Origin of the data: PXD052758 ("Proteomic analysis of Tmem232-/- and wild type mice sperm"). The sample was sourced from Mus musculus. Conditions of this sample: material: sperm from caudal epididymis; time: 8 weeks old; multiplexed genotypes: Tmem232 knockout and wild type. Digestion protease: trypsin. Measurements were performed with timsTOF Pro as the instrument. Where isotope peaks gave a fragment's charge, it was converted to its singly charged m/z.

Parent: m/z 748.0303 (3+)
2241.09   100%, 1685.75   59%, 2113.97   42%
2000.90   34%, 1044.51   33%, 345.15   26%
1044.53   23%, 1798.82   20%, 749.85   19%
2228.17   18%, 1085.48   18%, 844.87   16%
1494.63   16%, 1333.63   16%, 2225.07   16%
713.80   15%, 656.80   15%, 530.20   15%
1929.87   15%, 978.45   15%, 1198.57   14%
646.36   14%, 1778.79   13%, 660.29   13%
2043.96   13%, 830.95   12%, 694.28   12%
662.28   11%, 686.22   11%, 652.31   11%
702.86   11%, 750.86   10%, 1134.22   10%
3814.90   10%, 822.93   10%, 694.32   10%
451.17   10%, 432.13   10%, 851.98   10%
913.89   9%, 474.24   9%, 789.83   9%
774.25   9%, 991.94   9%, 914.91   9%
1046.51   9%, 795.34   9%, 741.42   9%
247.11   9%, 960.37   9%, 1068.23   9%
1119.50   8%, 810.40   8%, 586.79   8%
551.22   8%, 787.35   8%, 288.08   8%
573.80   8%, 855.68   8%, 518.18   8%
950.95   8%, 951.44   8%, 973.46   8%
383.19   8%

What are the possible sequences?
1. KIASEYYDDLPHYNSWIK, probability 99%

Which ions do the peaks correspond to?
810.40 [y6], 474.24 [y7^2], 1044.53 [y8], 694.32 [y11^2], 1929.87 [y15], 2000.90 [y16], 2113.97 [y17], 1085.48 [b9], 1198.57 [b10], 991.94 [b16^2], 1778.79 [b15-18]

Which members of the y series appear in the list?
y6, y7, y8, y11, y15, y16 and y17.

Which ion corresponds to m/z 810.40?
The peak at m/z 810.40 is y6: the last 6 residues (YNSWIK), charge 1+.

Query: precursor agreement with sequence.
Against the calculated m/z of 748.0320, the error is -2.3 ppm.